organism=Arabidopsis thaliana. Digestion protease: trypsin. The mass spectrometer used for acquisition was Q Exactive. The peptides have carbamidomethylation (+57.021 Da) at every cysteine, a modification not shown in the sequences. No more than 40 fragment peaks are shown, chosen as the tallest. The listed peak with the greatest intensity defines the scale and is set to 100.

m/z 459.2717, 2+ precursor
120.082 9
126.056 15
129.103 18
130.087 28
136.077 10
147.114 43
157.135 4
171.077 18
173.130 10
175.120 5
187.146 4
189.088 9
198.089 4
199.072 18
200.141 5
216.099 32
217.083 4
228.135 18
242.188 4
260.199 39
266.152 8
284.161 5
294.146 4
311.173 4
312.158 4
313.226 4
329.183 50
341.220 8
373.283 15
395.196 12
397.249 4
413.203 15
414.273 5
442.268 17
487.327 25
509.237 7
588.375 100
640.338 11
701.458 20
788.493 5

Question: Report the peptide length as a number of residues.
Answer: Its length is 8 residues.

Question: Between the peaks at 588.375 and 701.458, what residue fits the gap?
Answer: With a residue mass of 113.084, leucine or isoleucine (L/I) matches the gap of 113.083.

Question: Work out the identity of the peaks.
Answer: 147.114 y1 +K; 260.199 y2 +I; 373.283 y3 +I; 487.327 y4 +N; 588.375 y5 +T; 701.458 y6 +I; 788.493 y7 +S; 217.083 b2 +ES; 129.103 y1-H2O; 130.087 y1-NH3; 242.188 y2-H2O; 199.072 b2-H2O; 312.158 b3-H2O; 413.203 b4-H2O; 640.338 b6-H2O; 189.088 a2; 198.089 TN-H2O internal; 200.141 NI-CO internal; 216.099 TN internal; 228.135 NI internal; 311.173 ITN-H2O internal; 329.183 ITN internal; 341.220 NII internal; 442.268 ITNI internal

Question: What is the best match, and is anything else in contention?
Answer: ESITNIIK [firm]